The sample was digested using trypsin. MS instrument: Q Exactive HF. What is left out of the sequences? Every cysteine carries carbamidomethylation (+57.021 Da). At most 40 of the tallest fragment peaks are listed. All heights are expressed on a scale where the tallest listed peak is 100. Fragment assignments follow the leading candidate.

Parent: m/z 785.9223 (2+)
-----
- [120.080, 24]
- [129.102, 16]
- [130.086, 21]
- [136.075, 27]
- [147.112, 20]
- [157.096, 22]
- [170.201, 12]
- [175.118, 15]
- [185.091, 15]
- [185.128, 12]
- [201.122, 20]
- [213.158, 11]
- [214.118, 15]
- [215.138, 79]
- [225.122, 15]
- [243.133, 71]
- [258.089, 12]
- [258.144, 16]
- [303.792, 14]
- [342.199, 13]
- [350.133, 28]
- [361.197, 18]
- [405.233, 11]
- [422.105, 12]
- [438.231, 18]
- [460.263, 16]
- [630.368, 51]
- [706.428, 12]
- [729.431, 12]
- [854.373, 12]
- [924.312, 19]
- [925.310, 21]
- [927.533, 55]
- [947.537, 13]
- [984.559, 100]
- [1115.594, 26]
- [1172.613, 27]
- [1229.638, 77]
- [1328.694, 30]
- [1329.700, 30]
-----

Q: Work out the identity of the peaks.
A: 175.118: y1; 361.197: y2; 460.263: y3; 630.368: y5; 729.431: y6; 927.533: y8; 984.559: y9; 1115.594: y10; 1172.613: y11; 1229.638: y12; 1328.694: y13; 243.133: b2; 342.199: b3; 225.122: b2-18; 438.231: b5-18; 215.138: a2; 129.102: internal VG-28; 157.096: internal VG; 201.122: internal TV; 213.158: internal IV; 214.118: internal VGG; 258.144: internal TVG; 1329.700: y13 isotope

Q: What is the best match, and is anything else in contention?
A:
* EIVGGMGPTVGLVWR (0.99)

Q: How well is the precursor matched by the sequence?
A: -2.3 ppm, based on a calculated m/z of 785.9241.

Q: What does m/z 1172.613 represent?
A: The signal at m/z 1172.613 corresponds to y11, namely the last 11 residues (GMGPTVGLVWR), charge 1+.

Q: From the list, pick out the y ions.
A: y1, y2, y3, y5, y6, y8, y9, y10, y11, y12 and y13.

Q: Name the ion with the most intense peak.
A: The m/z 984.559 peak is y9, meaning the last 9 residues (GPTVGLVWR), charge 1+.